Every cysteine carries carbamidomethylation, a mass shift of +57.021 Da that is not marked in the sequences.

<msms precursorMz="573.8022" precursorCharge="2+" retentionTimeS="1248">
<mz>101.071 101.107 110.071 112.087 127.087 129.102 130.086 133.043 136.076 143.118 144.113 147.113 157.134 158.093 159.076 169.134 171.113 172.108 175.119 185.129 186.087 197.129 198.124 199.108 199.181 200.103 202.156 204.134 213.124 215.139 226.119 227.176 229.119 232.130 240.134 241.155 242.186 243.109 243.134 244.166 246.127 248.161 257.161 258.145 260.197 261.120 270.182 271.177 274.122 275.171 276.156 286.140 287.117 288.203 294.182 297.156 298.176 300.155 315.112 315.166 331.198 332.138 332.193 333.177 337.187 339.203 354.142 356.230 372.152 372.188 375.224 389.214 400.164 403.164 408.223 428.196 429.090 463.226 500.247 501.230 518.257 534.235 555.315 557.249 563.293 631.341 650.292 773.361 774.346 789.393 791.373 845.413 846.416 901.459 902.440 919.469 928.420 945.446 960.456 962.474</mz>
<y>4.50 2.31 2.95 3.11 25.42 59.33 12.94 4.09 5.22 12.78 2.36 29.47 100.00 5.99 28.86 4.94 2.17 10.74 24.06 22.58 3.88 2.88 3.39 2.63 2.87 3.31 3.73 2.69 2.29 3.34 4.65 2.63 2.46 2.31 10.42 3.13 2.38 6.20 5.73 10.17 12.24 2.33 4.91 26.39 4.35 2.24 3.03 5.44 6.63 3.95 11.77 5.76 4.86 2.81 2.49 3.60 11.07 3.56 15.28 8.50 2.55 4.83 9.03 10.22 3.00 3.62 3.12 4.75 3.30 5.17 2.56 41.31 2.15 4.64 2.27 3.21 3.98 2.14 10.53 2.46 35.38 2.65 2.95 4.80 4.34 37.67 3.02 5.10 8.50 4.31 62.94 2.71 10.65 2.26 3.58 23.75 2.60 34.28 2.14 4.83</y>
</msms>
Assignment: [Carbamyl]-AIKCIEGGQK
Confidence: confident
Calculated mass: 1145.5863 Da; Error: +3.1 ppm; Matched intensity: 44%; Protein match: Pleckstrin (PLEK, P08567); Residues: 99-108; Organism: Homo sapiens; Order not shown by the fragments: A1-I2
Peak annotations: y1 = 147.113; y2 = 275.171; y3 = 332.193; y4 = 389.214; y5 = 518.257; y6 = 631.341; y7 = 791.373; y8 = 919.469; b3 = 356.230; y1-H2O = 129.102; y1-NH3 = 130.086; y2-H2O = 257.161; y2-NH3 = 258.145; y3-NH3 = 315.166; y4-NH3 = 372.188; y5-H2O = 500.247; y5-NH3 = 501.230; y7-H2O = 773.361; y7-NH3 = 774.346; y8-H2O = 901.459; y8-NH3 = 902.440; b3-NH3 = 339.203; int GGQ = 243.109; int IEG = 300.155; int EGGQ = 372.152; int CIE = 403.164; imm. Q = 101.071; imm. K = 101.107; imm. C(cam) = 133.043

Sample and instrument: The sample material stems from Homo sapiens. Conditions of this sample: clinical group: histologically normal; time: adult; material: platelets; extract: SDS-PAGE gel protein fractionation; method: gel fractionation, LTQ Orbitrap Velos; fraction: 22. Peptides were generated by digestion with trypsin. Ions fragmented via HCD.